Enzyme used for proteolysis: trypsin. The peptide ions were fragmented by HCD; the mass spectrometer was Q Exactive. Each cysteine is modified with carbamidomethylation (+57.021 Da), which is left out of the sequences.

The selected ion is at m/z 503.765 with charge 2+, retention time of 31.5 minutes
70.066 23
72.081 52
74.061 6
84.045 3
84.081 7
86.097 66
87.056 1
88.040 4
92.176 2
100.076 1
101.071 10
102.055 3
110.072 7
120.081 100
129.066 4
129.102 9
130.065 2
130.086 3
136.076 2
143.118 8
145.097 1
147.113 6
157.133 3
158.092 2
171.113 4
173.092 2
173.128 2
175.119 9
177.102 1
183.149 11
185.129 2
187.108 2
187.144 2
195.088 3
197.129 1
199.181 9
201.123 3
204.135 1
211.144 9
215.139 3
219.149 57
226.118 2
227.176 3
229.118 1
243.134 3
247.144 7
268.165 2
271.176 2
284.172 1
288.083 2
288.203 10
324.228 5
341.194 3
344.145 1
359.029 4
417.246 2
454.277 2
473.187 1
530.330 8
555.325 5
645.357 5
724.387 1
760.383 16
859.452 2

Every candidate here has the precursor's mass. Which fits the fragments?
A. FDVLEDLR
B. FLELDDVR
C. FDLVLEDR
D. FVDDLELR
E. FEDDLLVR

Choice D (FVDDLELR). Looking at matched b and y ions, we get 4 for A, 2 for B, 2 for C, 8 for D and 2 for E.

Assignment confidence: secure
Peaks accounted for:
| m/z | ion |
|---|---|
| 72.081 | immonium V |
| 84.045 | immonium E-H2O |
| 86.097 | immonium L/I |
| 88.040 | immonium D |
| 102.055 | immonium E |
| 120.081 | immonium F |
| 158.092 | y1-NH3 |
| 175.119 | y1 |
| 201.123 | int(DL-CO) |
| 215.139 | int(LE-CO) |
| 219.149 | a2 |
| 229.118 | int(DL) |
| 243.134 | int(LE) |
| 247.144 | b2 |
| 271.176 | y2-NH3 |
| 288.203 | y2 |
| 344.145 | int(DDL) |
| 417.246 | y3 |
| 473.187 | int(DDLE) |
| 530.330 | y4 |
| 645.357 | y5 |
| 760.383 | y6 |
| 859.452 | y7 |